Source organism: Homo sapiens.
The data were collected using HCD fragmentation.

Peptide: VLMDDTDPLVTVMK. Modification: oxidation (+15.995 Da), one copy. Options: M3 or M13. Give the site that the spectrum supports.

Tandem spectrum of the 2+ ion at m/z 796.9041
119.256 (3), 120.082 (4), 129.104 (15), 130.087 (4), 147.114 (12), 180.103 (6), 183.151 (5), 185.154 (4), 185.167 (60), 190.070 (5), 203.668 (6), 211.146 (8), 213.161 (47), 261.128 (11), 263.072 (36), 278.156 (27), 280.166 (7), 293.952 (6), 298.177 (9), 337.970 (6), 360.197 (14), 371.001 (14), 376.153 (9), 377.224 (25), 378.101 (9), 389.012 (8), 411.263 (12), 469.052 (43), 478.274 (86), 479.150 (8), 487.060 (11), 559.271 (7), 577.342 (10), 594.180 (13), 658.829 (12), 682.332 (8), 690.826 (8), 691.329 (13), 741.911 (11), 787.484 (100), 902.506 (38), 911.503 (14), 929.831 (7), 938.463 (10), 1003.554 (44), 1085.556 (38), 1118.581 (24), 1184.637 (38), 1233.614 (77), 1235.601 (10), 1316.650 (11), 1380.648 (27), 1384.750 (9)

With the modification on M3 there is a fit to y4 at 478.274, y7 at 787.484 and y11 at 1233.614; with it on M13 there is not. The site is M3: VLM[+15.9949]DDTDPLVTVMK.

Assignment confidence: firm
Annotation: 147.114 y1; 278.156 y2; 377.224 y3; 478.274 y4; 577.342 y5; 787.484 y7; 902.506 y8; 1003.554 y9; 1118.581 y10; 1233.614 y11; 1380.648 y12; 690.826 y12^2+; 213.161 b2; 360.197 b3; 129.104 y1-18; 130.087 y1-17; 261.128 y2-17; 1316.650 y12-64; 658.829 y12-64^2+; 185.167 a2; 183.151 internal-PL-28; 211.146 internal-PL; 263.072 internal-M[+15.9949]D; 376.153 internal-LM[+15.9949]D; 378.101 internal-M[+15.9949]DD; 411.263 internal-PLVT; 479.150 internal-M[+15.9949]DDT; 691.329 y12^2+ iso1